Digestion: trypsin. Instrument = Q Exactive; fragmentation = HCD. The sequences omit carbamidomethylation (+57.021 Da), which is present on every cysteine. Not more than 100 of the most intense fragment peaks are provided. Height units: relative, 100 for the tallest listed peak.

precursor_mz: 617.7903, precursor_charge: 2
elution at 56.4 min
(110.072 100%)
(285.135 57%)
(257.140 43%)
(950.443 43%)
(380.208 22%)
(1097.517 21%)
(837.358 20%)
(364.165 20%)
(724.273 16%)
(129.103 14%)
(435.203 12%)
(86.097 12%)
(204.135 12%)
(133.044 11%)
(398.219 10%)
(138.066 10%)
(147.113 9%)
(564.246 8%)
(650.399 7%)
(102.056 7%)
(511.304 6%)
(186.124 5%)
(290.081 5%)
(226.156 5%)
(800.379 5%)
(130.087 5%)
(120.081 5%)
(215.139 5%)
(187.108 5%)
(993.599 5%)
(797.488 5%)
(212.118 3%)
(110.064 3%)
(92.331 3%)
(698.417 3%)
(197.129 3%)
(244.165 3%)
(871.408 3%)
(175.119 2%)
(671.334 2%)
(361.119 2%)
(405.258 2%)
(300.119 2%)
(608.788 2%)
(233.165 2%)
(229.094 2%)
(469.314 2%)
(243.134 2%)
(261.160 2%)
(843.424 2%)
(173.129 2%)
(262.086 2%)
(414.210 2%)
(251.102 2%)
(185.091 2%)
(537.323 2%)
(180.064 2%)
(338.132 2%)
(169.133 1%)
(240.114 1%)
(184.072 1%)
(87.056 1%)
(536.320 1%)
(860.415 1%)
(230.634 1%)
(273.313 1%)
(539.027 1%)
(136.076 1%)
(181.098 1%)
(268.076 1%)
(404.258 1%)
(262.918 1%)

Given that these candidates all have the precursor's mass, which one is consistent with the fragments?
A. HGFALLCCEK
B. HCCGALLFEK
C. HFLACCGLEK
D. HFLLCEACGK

D

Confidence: almost certain
Interpreted peaks: immonium L/I = 86.097; immonium E = 102.056; immonium H = 110.072; immonium F = 120.081; y1-H2O = 129.103; y1-NH3 = 130.087; immonium C(cam) = 133.044; y1 = 147.113; y2-H2O = 186.124; y2-NH3 = 187.108; y2 = 204.135; int FL-CO = 233.165; a2 = 257.140; int FL = 261.160; int CE-CO = 262.086; b2 = 285.135; int CE = 290.081; int CEA = 361.119; y3 = 364.165; b3-H2O = 380.208; b3 = 398.219; y4 = 435.203; b4 = 511.304; y5 = 564.246; precursor-H2O++ = 608.788; b5 = 671.334; y6 = 724.273; b6 = 800.379; y7 = 837.358; a7 = 843.424; b7 = 871.408; y8 = 950.443; y9 = 1097.517